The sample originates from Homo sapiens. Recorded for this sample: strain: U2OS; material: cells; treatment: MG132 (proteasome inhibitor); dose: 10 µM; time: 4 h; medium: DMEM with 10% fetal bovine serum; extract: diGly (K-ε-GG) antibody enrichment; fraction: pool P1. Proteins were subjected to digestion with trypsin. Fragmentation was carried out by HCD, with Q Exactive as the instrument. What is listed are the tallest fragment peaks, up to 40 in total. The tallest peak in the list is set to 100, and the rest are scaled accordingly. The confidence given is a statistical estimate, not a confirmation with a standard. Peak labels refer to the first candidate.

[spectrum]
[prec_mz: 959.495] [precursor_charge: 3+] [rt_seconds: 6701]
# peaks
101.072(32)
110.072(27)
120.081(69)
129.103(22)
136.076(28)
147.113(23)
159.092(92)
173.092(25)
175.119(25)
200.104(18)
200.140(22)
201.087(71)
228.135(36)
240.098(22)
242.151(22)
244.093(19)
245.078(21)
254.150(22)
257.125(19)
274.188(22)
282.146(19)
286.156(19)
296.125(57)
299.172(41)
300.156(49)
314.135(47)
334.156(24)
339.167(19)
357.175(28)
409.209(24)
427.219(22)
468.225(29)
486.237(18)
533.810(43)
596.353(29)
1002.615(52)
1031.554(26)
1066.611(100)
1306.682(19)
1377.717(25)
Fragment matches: y(1) 175.119, y(2) 274.188, y(8) 1031.554, y(10) 1306.682, y(11) 1377.717, b(3) 314.135, b(4) 427.219, b(3)-H2O 296.125, b(4)-H2O 409.209, imm(Q) 101.072, imm(F) 120.081
Peptide call: DPTLLDNFLDEIIAFQADK[+114.0429]SIEVR
Certainty: fairly high, 90%
Theoretical neutral mass: 2875.4604 Da
Backbone bonds with an ion: 7 of 23
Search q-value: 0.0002
Taxon: Homo sapiens
Order not fixed by the main ion series: D1-T3, L5-I13, F15-Q16, A17-E22
Another precursor seems to contribute: EAVWFLSNITAGNQQQVQAVIDAGLIPM[+15.9949]IIHQLAK (4+), giving y(1) 147.113, b(2) 201.087, b(3) 300.156, b(4) 486.237, y(5) 596.353, y(9) 1066.611